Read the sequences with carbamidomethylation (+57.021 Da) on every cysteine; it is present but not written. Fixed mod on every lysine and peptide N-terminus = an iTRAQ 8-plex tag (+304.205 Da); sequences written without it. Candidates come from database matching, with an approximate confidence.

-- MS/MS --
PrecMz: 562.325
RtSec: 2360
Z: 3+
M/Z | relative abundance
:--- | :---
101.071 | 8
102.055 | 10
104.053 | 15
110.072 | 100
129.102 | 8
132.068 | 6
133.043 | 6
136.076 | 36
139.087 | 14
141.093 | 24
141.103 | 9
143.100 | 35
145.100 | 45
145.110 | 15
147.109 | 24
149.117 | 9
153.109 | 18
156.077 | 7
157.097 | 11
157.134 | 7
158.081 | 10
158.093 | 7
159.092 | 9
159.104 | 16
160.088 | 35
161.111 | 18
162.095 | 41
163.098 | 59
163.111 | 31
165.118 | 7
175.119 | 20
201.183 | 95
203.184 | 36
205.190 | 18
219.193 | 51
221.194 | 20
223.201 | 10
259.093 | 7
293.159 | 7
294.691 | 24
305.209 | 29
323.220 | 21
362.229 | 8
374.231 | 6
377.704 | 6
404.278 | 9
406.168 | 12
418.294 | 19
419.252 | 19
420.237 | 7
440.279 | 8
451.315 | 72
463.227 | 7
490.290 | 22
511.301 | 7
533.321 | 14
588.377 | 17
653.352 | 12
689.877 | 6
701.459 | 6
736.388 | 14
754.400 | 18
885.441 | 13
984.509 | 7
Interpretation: NAYTMVLHK (prob. 99%)
PTMs: only the fixed ones
Share of listed intensity explained: 31%
Backbone bonds with an ion: 8 of 8
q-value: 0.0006
Species: Homo sapiens
Stretches of unproven order: none
Interpreted peaks:
451.315: y(1)
588.377: y(2)
294.691: y(2)++
701.459: y(3)
419.252: b(1)
490.290: b(2)
653.352: b(3)
754.400: b(4)
885.441: b(5)
984.509: b(6)
736.388: b(4)-H2O
104.053: immonium M
110.072: immonium H
136.076: immonium Y
305.209: tag ion

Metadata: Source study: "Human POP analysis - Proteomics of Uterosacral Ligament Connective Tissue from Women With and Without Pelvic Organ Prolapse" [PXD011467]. Sample species: Homo sapiens. Sample details: material: uterosacral ligament connective tissue. The proteins had been digested by trypsin. The spectra were recorded on Q Exactive.